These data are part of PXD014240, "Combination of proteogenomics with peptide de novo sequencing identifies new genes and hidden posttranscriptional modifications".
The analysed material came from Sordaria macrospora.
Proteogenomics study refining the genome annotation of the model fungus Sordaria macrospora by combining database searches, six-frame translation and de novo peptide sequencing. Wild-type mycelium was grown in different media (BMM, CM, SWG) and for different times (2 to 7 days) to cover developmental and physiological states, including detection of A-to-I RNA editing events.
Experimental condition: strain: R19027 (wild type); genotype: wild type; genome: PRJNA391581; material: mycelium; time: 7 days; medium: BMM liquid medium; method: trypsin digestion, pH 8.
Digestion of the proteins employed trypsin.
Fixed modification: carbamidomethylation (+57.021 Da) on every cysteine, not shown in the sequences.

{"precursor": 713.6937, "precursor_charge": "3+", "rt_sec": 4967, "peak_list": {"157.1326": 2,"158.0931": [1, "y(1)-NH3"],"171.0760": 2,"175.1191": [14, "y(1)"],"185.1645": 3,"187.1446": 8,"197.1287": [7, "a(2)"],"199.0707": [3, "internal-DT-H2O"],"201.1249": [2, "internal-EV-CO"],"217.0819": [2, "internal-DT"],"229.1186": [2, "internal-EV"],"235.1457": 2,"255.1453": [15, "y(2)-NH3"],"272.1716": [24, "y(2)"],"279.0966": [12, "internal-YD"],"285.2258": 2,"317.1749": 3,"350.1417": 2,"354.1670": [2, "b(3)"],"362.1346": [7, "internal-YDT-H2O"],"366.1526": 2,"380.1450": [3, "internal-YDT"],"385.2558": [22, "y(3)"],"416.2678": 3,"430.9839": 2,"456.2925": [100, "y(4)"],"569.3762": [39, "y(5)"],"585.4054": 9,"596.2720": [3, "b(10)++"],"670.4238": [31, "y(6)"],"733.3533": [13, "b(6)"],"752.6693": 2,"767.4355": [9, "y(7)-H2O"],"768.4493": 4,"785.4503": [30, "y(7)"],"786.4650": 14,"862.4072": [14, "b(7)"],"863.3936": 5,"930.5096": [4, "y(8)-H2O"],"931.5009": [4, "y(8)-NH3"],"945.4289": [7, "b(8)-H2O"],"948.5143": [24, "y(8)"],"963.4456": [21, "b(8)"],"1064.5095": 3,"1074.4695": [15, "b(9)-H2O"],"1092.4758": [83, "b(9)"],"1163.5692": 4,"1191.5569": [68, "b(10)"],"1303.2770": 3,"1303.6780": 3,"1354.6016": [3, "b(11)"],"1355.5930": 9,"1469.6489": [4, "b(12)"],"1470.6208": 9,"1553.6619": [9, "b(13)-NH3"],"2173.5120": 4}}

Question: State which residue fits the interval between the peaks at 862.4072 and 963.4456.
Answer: They sit 101.0384 apart, and that matches threonine (T) (residue mass 101.0477).

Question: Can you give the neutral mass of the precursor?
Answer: Result 2138.059 Da; calc: (m/z − 1.00728) × 3.

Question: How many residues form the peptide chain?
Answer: Its length is 18 residues.

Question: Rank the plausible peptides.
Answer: [-17.0265]-QLEELHETEVYDTLALPR
Confidence in the match: 0.99

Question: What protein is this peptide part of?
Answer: SET domain-containing protein (SMACR_01560, A0A8S8ZWZ7), residues 592 to 609.